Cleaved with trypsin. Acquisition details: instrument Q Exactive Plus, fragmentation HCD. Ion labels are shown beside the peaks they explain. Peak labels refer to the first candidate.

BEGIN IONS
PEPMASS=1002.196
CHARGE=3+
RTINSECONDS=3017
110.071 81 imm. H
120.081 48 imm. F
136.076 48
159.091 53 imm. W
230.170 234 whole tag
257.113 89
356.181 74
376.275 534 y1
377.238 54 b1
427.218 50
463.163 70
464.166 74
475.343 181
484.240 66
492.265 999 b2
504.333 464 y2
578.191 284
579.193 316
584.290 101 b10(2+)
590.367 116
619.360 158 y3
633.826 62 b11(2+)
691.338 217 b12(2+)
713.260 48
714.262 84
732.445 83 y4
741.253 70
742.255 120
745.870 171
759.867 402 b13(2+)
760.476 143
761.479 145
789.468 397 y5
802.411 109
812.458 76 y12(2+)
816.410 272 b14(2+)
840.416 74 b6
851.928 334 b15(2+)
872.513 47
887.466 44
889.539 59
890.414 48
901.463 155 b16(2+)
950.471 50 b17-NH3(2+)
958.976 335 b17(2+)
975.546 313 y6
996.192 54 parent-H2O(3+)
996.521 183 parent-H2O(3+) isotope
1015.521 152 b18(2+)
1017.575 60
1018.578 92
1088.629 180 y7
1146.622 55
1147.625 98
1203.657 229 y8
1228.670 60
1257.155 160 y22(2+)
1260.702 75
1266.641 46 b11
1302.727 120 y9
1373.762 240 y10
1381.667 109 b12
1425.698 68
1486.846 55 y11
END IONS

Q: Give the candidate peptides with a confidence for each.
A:
1. [TMT6plex]-FDPGGHGVNGVDHLAVDLWGLDQK[TMT6plex], very strong

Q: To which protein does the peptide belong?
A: Uncharacterized protein (DQK91_00635, A0A6P1ZPJ1), residues 346 to 369 (shared; other genes: 1).

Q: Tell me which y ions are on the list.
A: y1, y2, y3, y4, y5, y6, y7, y8, y9, y10, y11, y12 and y22.

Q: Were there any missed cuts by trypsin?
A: No, none.